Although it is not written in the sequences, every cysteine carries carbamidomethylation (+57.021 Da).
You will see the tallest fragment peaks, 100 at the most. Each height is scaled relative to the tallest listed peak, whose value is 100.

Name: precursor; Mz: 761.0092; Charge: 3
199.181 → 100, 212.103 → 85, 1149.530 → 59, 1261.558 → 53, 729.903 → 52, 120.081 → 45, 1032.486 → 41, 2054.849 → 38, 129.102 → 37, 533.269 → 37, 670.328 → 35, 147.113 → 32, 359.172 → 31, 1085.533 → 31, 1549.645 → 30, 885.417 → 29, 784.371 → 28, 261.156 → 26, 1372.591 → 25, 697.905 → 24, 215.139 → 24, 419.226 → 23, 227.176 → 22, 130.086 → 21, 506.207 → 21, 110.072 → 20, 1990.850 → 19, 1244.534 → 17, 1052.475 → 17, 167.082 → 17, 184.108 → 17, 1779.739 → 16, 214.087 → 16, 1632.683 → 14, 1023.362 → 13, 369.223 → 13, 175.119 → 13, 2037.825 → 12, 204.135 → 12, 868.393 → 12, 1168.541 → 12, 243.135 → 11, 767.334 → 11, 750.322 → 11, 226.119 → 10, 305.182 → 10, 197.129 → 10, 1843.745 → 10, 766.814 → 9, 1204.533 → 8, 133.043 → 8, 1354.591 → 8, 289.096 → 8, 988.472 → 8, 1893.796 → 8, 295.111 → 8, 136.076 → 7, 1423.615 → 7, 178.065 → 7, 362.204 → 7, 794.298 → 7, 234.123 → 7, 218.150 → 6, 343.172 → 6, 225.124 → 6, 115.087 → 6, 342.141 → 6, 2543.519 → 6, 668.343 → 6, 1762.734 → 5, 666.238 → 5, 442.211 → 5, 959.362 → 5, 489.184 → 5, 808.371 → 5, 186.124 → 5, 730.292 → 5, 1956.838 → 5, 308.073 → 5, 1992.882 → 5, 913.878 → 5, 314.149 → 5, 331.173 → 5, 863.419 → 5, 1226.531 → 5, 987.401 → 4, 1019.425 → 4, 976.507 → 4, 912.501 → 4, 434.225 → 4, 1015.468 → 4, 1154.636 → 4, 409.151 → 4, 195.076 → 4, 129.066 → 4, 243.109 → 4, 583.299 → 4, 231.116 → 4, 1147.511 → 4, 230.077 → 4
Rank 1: IIPNFM(ox)CQGGDFTNHNGTGGK (prob. 99%)
Chemical formula: C96H145N29O32S2
Intensity explained: 64%
Cleavages seen: 16 of 20
Neutral mass: 2280.006 Da
Order not fixed by the main ion series: P3-N4, F5-M6, C7-Q8
Peak annotations: immonium H 110.072 | immonium F 120.081 | y1-H2O+ 129.102 | y1-NH3+ 130.086 | immonium C(cam) 133.043 | y1+ 147.113 | PN-CO internal 184.108 | y2-H2O+ 186.124 | a2+ 199.181 | y2+ 204.135 | PN internal 212.103 | b2+ 227.176 | GGD internal 230.077 | QGG internal 243.109 | y3+ 261.156 | CQ internal 289.096 | FM(ox) internal 295.111 | M(ox)C internal 308.073 | PNF internal 359.172 | y4+ 362.204 | y5+ 419.226 | PNFM(ox) internal 506.207 | y6+ 533.269 | PNFM(ox)C internal 666.238 | y7+ 670.328 | y15-NH3++ 766.814 | y8+ 784.371 | PNFM(ox)CQ internal 794.298 | y9-NH3+ 868.393 | y9+ 885.417 | y10-NH3+ 1015.468 | y10+ 1032.486 | y11+ 1147.511 | y12+ 1204.533 | y13-NH3+ 1244.534 | y13+ 1261.558 | y14-NH3+ 1372.591 | y15+ 1549.645 | y16-CH4SO+ 1632.683 | y17+ 1843.745 | y18-CH4SO+ 1893.796 | y19-CH4SO+ 1990.850 | y19-NH3+ 2037.825 | y19+ 2054.849

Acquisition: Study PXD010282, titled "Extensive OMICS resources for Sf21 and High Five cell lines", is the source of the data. Species listed for the study: Spodoptera frugiperda and Trichoplusia ni. Sample details: strain: Sf21; material: cells; extract: tryptic peptides, high pH reversed-phase prefractionated; method: MaxQuant Andromeda peak list, HCD FTMS. Digest: trypsin. Multiply charged fragments may be listed at their singly charged m/z, since the data were charge-deconvoluted.